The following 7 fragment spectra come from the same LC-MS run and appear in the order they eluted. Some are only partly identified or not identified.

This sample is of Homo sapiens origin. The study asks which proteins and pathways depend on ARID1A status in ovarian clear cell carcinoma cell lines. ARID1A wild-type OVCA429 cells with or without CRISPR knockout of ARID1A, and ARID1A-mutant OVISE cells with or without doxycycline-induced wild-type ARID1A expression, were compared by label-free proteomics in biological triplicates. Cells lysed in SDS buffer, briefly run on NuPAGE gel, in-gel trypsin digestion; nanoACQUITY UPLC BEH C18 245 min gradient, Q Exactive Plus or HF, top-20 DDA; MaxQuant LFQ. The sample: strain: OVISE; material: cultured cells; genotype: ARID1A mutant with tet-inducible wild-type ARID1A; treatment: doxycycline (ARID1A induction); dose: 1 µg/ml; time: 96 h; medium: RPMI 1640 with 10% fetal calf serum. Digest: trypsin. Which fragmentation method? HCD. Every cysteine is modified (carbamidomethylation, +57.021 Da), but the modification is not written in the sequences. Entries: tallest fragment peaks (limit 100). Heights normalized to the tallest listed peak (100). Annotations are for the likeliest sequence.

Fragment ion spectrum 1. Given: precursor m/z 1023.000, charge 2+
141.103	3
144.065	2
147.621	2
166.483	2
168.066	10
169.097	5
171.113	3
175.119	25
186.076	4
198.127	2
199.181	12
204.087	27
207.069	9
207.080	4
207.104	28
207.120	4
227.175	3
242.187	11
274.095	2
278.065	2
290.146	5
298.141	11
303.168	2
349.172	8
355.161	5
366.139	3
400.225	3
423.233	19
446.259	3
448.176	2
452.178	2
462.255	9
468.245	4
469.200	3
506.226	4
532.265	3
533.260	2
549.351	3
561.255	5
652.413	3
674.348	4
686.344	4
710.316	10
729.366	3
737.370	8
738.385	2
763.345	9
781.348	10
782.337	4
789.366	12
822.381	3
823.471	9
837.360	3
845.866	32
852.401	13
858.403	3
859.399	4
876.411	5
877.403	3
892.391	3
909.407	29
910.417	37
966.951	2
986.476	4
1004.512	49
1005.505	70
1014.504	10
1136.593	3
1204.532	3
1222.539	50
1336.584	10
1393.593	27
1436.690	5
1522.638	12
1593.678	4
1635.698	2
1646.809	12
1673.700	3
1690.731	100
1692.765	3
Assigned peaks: 175.119 -> y1, 290.146 -> y2, 506.226 -> y4, 710.316 -> y6, 781.348 -> y7, 909.407 -> y8, 1222.539 -> y11, 1336.584 -> y12, 1393.593 -> y13, 1522.638 -> y14, 1593.678 -> y15, 1690.731 -> y16, 845.866 -> y16++, 227.175 -> b2, 823.471 -> b8, 1136.593 -> b11, 763.345 -> y7-H2O, 892.391 -> y8-NH3, 1204.532 -> y11-H2O, 1673.700 -> y16-NH3, 837.360 -> y16-NH3++, 199.181 -> a2, 141.103 -> internal PA-CO, 169.097 -> internal PA, 242.187 -> internal LK, 298.141 -> internal PAE, 355.161 -> internal PAEG
Top candidate: ILKPAEGNPTDQAGFSEDR
Estimated probability: 99%

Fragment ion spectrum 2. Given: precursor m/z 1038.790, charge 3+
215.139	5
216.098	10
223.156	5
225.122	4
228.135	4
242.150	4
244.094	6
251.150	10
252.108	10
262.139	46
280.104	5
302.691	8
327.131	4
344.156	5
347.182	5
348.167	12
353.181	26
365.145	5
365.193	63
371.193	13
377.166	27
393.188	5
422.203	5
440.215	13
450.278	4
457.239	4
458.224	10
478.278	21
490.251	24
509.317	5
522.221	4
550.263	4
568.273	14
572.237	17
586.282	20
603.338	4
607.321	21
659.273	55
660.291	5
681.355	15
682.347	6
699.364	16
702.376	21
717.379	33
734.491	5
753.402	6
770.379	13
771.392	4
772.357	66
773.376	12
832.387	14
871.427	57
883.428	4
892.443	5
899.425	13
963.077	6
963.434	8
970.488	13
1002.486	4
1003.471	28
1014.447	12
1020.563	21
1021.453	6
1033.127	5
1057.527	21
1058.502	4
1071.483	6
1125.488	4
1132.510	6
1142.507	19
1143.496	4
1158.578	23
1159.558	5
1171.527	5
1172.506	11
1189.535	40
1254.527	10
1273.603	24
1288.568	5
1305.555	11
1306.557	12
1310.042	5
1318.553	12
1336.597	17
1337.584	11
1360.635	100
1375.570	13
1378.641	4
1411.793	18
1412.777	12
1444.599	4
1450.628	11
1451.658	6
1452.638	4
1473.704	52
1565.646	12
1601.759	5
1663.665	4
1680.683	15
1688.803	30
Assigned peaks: 262.139 -> y2, 377.166 -> y3, 490.251 -> y4, 603.338 -> y5, 717.379 -> y7, 1003.471 -> y10, 1132.510 -> y11, 1189.535 -> y12, 1336.597 -> y13, 1450.628 -> y14, 1565.646 -> y15, 1680.683 -> y16, 1254.527 -> y22++, 1375.570 -> y24++, 963.077 -> y25+++, 228.135 -> b2, 365.193 -> b3, 478.278 -> b4, 607.321 -> b5, 770.379 -> b6, 899.425 -> b7, 1014.447 -> b8, 1143.496 -> b9, 1306.557 -> b10, 699.364 -> y7-H2O, 1171.527 -> y12-H2O, 1172.506 -> y12-NH3, 660.291 -> y13-NH3++, 1663.665 -> y16-NH3, 1310.042 -> y23-H2O++, 347.182 -> b3-H2O, 348.167 -> b3-NH3, 1125.488 -> b9-H2O, 1288.568 -> b10-H2O, 871.427 -> a7, 1033.127 -> precursor-NH3+++, 244.094 -> internal GEG, 522.221 -> internal YKDD
Top candidate: INHLEYEDQ(+0.98)YKDDNFGEGNDGGILDDK
Estimated probability: 65%
Alternatives: INHLEYEDQYKDDNFGEGNDGGILDDK at M+1 (35%)

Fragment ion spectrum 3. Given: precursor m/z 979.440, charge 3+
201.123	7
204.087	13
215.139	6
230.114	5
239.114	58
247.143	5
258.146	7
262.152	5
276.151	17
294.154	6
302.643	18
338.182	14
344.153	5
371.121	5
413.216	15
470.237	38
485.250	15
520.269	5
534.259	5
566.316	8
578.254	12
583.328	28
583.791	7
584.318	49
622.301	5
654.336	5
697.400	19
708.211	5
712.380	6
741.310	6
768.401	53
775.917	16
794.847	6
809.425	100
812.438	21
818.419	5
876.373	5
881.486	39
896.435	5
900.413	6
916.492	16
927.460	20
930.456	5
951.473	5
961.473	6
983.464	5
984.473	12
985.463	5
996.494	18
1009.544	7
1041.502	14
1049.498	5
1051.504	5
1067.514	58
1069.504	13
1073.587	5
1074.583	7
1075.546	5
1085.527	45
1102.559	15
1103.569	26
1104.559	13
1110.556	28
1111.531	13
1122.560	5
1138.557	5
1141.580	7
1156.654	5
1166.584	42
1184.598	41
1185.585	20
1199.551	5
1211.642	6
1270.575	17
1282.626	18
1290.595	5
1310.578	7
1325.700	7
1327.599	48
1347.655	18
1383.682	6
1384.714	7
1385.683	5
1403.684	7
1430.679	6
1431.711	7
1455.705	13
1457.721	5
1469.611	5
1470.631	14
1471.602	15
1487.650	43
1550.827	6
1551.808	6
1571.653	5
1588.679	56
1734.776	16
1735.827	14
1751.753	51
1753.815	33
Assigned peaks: 276.151 -> y2, 413.216 -> y3, 470.237 -> y4, 583.328 -> y5, 768.401 -> y7, 881.486 -> y8, 996.494 -> y9, 1110.556 -> y10, 1270.575 -> y11, 1327.599 -> y12, 1487.650 -> y13, 1588.679 -> y14, 794.847 -> y14++, 1751.753 -> y15, 876.373 -> y15++, 239.114 -> b2, 338.182 -> b3, 485.250 -> b4, 584.318 -> b5, 697.400 -> b6, 812.438 -> b7, 927.460 -> b8, 984.473 -> b9, 1085.527 -> b10, 1184.598 -> b11, 1347.655 -> b12, 258.146 -> y2-H2O, 1310.578 -> y12-NH3, 1469.611 -> y13-H2O, 1470.631 -> y13-NH3, 1571.653 -> y14-NH3, 1290.595 -> y23-H2O++, 566.316 -> b5-H2O, 1067.514 -> b10-H2O, 534.259 -> b10-H2O++, 1166.584 -> b11-H2O, 583.791 -> b11-H2O++, 1430.679 -> b13-H2O, 201.123 -> internal TV, 247.143 -> internal VF
Top candidate: HTVFVLDDGTVYTCGCNDLGQLGHEK at M+1
Estimated probability: 90%

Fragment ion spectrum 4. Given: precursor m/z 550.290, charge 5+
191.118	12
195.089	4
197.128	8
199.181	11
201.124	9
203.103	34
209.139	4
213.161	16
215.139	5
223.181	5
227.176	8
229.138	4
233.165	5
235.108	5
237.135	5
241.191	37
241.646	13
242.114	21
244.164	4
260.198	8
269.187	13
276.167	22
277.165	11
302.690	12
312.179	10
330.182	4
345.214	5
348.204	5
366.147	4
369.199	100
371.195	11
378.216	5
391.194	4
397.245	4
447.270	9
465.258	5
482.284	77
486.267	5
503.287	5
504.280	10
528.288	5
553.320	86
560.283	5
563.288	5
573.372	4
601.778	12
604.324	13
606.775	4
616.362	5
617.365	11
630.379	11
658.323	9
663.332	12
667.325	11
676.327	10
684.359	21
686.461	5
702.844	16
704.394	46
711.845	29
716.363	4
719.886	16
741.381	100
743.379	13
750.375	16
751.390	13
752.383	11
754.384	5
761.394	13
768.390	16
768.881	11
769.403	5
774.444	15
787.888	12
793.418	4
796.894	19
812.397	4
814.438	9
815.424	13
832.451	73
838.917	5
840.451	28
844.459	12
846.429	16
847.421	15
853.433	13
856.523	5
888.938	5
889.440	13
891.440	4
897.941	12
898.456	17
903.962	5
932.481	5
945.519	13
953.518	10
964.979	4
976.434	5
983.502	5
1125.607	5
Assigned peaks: 312.179 -> y2, 369.199 -> y3, 482.284 -> y4, 241.646 -> y4++, 553.320 -> y5, 277.165 -> y5++, 684.359 -> y6, 741.381 -> y7, 371.195 -> y7++, 840.451 -> y8, 1125.607 -> y11, 812.397 -> y15++, 891.440 -> y17++, 964.979 -> y18++, 203.103 -> b2, 897.941 -> b17++, 465.258 -> y4-NH3, 667.325 -> y6-NH3, 504.280 -> y10-NH3++, 242.114 -> b3-H2O, 503.287 -> b10-H2O++, 853.433 -> b16-H2O++, 888.938 -> b17-H2O++, 195.089 -> internal GH, 209.139 -> internal HV-CO, 213.161 -> internal IV, 237.135 -> internal HV, 348.204 -> internal PIH, 447.270 -> internal PIHV
Top candidate: TTGIPIHVFGTETHMTAIVGMALGHR
Estimated probability: 99%

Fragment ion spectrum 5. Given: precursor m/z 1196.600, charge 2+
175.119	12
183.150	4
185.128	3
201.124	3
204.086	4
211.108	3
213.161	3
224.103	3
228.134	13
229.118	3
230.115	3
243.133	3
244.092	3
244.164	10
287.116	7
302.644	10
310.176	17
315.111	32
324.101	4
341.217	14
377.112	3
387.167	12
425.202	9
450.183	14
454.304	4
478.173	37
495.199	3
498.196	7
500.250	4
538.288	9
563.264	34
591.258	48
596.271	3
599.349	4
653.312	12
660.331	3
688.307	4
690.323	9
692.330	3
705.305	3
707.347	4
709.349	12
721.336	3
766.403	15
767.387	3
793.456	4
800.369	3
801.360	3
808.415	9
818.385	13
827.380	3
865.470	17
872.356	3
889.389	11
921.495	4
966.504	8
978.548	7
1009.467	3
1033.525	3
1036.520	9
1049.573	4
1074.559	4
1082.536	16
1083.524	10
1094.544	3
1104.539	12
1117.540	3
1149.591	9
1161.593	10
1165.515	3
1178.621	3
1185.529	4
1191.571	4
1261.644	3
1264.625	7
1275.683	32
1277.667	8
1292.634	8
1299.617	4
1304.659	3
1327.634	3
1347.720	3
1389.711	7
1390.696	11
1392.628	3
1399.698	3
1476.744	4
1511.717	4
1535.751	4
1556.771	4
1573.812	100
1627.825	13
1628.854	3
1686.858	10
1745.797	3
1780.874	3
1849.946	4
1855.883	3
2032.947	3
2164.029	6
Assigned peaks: 310.176 -> y2, 425.202 -> y3, 538.288 -> y4, 653.312 -> y5, 766.403 -> y6, 865.470 -> y7, 978.548 -> y8, 1049.573 -> y9, 1178.621 -> y10, 1275.683 -> y11, 1389.711 -> y12, 1476.744 -> y13, 1573.812 -> y14, 1849.946 -> y16, 2164.029 -> y19, 1082.536 -> y19++, 228.134 -> b2, 705.305 -> b6, 818.385 -> b7, 1161.593 -> y10-NH3, 1556.771 -> y14-NH3, 211.108 -> b2-NH3, 800.369 -> b7-H2O, 801.360 -> b7-NH3, 315.111 -> internal PGC, 478.173 -> internal PGCY, 591.258 -> internal PGCYL, 596.271 -> internal PSNPEA, 688.307 -> internal PGCYLP
Top candidate: VQPGCYLPSNPEAIVLDIDYK at M+1
Estimated probability: 90%

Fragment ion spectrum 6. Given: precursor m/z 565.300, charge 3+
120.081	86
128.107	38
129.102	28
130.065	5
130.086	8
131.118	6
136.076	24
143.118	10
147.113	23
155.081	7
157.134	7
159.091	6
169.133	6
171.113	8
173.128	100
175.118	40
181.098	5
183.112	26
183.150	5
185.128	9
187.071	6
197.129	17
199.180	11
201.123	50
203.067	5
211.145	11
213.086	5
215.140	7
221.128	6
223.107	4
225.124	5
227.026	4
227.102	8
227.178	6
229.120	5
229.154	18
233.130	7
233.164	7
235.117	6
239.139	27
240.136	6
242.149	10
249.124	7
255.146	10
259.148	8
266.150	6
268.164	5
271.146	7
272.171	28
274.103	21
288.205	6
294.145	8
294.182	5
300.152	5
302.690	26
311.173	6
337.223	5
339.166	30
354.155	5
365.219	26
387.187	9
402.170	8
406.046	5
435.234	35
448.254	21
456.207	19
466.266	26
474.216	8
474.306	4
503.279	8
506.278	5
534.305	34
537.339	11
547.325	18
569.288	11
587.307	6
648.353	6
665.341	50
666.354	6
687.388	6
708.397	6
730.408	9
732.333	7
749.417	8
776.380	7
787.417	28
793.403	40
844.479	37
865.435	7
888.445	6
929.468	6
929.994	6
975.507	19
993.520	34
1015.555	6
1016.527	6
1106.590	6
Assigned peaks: 175.118 -> y1, 272.171 -> y2, 435.234 -> y3, 534.305 -> y4, 665.341 -> y5, 793.403 -> y6, 993.520 -> y8, 1106.590 -> y9, 201.123 -> b2, 474.216 -> b5, 587.307 -> b6, 787.417 -> b8, 255.146 -> y2-NH3, 776.380 -> y6-NH3, 975.507 -> y8-H2O, 183.112 -> b2-H2O, 456.207 -> b5-H2O, 569.288 -> b6-H2O, 173.128 -> a2, 157.134 -> internal AL-CO, 185.128 -> internal AL, 187.071 -> internal DA, 203.067 -> internal SD, 242.149 -> internal LQ, 274.103 -> internal SDA, 387.187 -> internal LSDA, 136.076 -> Imm-Y
Top candidate: SLSDALISLQMVYPR at M+1
Estimated probability: 90%

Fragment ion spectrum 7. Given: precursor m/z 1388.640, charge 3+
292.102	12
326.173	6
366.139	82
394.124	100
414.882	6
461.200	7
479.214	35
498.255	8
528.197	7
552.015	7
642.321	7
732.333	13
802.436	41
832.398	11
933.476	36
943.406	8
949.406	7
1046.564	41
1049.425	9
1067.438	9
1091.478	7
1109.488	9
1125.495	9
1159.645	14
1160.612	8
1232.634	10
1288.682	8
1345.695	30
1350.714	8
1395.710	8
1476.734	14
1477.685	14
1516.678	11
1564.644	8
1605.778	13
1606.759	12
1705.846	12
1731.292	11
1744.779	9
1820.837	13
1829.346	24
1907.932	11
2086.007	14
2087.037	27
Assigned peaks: 802.436 -> y7, 933.476 -> y8, 1046.564 -> y9, 1159.645 -> y10, 1288.682 -> y11, 1345.695 -> y12, 1476.734 -> y13, 1605.778 -> y14, 1731.292 -> y31++, 1829.346 -> y33++, 394.124 -> b3, 1820.837 -> y33-NH3++, 498.255 -> internal PVEAT
Top candidate: YDDIPVEATGNN(+0.98)CPPHIESFSDVEMGEIIMGNIELTR
Estimated probability: 45%
Alternatives: YDDIPVEATGN(+0.98)NCPPHIESFSDVEMGEIIMGNIELTR (35%); YDDIPVEATGNNCPPHIESFSDVEMGEIIMGNIELTR at M+1 (10%)